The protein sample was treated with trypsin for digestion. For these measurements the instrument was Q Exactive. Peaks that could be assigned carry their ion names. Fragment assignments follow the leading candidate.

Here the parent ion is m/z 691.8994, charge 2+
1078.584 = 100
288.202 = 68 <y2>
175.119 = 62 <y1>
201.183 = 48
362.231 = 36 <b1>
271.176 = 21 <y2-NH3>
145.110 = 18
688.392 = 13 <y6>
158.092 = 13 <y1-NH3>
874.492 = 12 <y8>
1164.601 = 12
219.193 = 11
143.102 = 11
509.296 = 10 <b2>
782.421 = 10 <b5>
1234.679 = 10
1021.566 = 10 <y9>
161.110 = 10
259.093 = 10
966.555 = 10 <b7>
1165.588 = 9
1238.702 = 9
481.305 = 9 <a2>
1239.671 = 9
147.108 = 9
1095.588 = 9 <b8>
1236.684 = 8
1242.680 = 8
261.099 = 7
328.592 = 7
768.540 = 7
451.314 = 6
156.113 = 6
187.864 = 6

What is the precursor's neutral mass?
From (m/z − 1.00728) × 2 we get 1381.784 Da.

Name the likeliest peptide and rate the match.
(+304.21)-GFSVSLAELR
Probability correct: 0.99
Alternatives: none